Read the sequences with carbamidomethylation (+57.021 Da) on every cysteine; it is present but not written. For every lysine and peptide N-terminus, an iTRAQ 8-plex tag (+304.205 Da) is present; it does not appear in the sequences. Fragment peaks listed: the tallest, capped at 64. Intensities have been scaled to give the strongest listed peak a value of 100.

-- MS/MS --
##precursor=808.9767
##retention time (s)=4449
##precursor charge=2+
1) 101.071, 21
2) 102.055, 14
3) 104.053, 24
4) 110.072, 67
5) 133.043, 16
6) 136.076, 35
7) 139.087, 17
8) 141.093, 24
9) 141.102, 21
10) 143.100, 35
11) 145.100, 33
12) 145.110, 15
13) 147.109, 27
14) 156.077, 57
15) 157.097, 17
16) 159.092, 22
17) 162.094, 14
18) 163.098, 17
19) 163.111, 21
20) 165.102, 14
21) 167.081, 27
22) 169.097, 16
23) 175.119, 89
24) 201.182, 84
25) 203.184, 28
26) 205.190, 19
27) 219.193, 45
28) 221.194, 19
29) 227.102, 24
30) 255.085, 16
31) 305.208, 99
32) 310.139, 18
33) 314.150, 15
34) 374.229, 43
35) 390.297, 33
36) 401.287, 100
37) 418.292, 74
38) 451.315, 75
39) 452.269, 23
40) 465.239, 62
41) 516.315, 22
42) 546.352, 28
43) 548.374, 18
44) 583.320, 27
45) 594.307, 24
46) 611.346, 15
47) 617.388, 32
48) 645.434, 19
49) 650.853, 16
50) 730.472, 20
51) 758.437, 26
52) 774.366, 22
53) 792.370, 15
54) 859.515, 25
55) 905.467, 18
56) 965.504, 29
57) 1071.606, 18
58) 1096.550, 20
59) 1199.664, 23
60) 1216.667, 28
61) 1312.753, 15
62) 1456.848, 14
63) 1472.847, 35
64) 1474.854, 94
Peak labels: {"y1": 175.119, "y3": 401.287, "y4": 516.315, "y6": 758.437, "y9": 1071.606, "y10": 1199.664, "b1": 418.292, "b2": 546.352, "b3": 617.388, "b4": 730.472, "b5": 859.515, "b8": 1216.667, "a1": 390.297, "Imm-Q": 101.071, "Imm-E": 102.055}
Proposed peptides:
  IQAIELEDLLR (secure, 99%)
Modified residues: only the fixed ones
Mass error: -3.9 ppm
Explained intensity: 27%
Bonds covered: 8 of 10
From protein: Biglycan (BGN, P21810)
Location: 241-251
Protein's organism: Homo sapiens
Neutral mass: 1615.939 Da

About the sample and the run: Sample organism: Homo sapiens. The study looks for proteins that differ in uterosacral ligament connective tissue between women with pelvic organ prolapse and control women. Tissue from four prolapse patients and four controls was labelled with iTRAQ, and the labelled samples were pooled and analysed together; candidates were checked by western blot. The sample: material: uterosacral ligament connective tissue. Digestion: trypsin. Which instrument? Q Exactive.